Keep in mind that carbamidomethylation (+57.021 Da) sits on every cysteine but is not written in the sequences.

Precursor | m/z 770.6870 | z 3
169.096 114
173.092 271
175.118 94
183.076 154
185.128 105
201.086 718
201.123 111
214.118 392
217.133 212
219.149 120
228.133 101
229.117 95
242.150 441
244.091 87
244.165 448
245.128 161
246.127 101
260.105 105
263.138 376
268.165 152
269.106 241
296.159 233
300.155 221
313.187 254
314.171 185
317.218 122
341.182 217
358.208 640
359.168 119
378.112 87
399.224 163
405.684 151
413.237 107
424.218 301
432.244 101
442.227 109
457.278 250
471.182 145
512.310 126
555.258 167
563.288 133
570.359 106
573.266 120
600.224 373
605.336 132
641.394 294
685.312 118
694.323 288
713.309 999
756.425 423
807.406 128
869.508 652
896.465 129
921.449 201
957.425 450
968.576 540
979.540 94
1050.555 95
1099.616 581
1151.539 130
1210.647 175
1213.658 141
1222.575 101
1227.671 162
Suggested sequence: HMMAELPFMATENIMMDAVK (0.99)
Chemical formula: C99H160N24O29S5 | Calculated monoisotopic mass: 2309.0387 Da | Share of listed intensity explained: 25% | Backbone bonds with an ion: 14 of 19 | Measured neutral mass: 2309.039 Da
What each peak is:
317.218  y3 +AVK
432.244  y4 +D
563.288  y5 +M
694.323  y6 +M
807.406  y7 +I
921.449  y8 +N
1151.539  y10 +TE
1222.575  y11 +A
269.106  b2 +HM
471.182  b4 +MA
600.224  b5 +E
713.309  b6 +L
405.684  b7²⁺ +P
957.425  b8 +F
685.312  a6
378.112  int MMD
Looks chimeric with: EAIQMVLDALVNPK, charge 2, m/z 770.93; its peaks: b2 201.086, y2 244.165, b3 314.171, y3 358.208, b4 442.227, y4 457.278, y5 570.359, b5 573.266, y6 641.394, y7 756.425, y8 869.508, y9 968.576, y10 1099.616, y11 1227.671

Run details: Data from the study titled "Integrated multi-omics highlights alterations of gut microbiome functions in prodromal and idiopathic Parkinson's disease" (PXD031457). Sample conditions: organism: human gut metagenome; material: feces. Digestion: trypsin. Measurements were performed with Q Exactive HF as the instrument.